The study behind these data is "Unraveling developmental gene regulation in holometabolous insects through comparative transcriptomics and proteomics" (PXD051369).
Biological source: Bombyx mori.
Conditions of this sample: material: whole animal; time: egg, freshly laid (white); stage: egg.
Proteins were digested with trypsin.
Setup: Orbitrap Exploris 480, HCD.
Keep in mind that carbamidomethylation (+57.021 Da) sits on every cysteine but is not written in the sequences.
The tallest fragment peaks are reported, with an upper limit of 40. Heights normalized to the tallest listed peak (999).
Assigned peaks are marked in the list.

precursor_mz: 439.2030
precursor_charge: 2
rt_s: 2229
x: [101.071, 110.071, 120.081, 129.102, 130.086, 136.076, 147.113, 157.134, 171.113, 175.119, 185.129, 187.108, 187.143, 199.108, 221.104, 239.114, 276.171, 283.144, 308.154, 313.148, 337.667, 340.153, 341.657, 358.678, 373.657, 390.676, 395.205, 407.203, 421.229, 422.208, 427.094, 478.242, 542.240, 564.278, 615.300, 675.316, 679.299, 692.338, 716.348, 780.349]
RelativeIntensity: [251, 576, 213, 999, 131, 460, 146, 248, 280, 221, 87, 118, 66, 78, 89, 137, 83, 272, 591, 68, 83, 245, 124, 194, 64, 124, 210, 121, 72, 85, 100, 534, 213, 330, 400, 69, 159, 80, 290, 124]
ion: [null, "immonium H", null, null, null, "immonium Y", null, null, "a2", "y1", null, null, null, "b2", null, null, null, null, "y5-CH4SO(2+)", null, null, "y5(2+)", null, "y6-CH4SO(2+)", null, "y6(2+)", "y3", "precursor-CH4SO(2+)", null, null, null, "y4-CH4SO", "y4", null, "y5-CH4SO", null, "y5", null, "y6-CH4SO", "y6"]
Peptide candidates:
1. PTHM[Oxidation]YGR [0.99]
Calculated monoisotopic mass: 876.3912 Da | Bond coverage: 5 of 6 | Residues the ladder does not order: Y5-G6